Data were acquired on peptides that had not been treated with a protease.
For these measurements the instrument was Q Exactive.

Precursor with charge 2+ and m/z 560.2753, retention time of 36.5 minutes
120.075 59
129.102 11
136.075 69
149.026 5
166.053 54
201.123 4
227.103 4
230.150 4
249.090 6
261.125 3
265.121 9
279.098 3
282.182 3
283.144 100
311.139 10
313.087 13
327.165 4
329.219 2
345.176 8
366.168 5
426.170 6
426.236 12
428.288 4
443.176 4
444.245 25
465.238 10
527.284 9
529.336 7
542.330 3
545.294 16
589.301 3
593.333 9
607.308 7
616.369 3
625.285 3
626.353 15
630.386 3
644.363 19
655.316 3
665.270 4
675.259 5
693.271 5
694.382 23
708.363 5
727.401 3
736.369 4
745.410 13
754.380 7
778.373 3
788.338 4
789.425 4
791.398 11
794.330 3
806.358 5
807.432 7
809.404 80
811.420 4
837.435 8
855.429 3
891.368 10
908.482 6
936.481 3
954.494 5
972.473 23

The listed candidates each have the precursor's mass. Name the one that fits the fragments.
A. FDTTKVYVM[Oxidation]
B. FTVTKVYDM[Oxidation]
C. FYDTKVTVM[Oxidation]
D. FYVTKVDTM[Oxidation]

C, FYDTKVTVM[Oxidation]. b and y ions that find a matching peak: 5 for A, 3 for B, 14 for C and 5 for D.

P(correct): 0.99
Fragment assignments: 136.08 [imm(Y)], 166.05 [y1], 201.12 [y2-CH4SO], 230.15 [internal TK], 265.12 [y2], 279.10 [internal YD], 283.14 [a2], 311.14 [b2], 327.17 [internal DTK-H2O], 329.22 [internal TKV], 345.18 [internal DTK], 366.17 [y3], 426.17 [b3], 428.29 [internal KVTV], 444.25 [internal DTKV], 465.24 [y4], 529.34 [y5-CH4SO], 593.33 [y5], 630.39 [y6-CH4SO], 655.32 [b5], 694.38 [y6], 736.37 [b6-H2O], 745.41 [y7-CH4SO], 754.38 [b6], 791.40 [y7-H2O], 809.40 [y7], 855.43 [b7], 936.48 [b8-H2O], 954.49 [b8], 972.47 [y8]